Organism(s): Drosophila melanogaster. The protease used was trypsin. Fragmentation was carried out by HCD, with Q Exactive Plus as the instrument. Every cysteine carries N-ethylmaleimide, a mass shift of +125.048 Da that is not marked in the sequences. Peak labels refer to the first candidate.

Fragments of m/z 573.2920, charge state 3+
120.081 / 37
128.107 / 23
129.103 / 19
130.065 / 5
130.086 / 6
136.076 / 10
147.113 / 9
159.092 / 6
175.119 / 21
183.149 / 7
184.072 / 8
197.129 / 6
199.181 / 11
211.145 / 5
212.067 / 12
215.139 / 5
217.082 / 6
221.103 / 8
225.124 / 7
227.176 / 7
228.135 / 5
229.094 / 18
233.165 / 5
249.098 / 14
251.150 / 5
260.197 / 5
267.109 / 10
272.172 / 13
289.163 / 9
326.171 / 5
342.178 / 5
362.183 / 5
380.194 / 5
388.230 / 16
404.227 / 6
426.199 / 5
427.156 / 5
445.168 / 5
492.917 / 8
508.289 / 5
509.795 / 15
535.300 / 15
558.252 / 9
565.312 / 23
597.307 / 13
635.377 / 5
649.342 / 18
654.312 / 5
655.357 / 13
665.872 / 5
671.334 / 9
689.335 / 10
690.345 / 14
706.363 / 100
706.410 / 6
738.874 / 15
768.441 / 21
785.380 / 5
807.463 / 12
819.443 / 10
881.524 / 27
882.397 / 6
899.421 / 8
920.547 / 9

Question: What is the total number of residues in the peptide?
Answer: Residue count: 15.

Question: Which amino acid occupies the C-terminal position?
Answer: Arginine (R).

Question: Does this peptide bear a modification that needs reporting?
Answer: No, none.

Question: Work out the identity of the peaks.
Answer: {"Imm-F": 120.081, "y1+": 175.119, "internal LL-CO": 199.181, "b2-NH3+": 212.067, "internal SE": 217.082, "internal LL": 227.176, "internal LN": 228.135, "b2+": 229.094, "y2+": 289.163, "internal LNN": 342.178, "y3+": 388.230, "b4-H2O+": 427.156, "b4+": 445.168, "y4+": 535.300, "b5+": 558.252, "y5+": 649.342, "b6-NH3+": 654.312, "b6+": 671.334, "y6-NH3+": 689.335, "y6+": 706.363, "b7+": 785.380, "y7+": 819.443, "b8-NH3+": 882.397, "b8+": 899.421}

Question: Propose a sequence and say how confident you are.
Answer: NNSELLNNLGNFVNR
Match probability: 0.99

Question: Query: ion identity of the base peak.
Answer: Peak m/z 706.363 -> y6+: the last 6 residues (GNFVNR), charge 1+.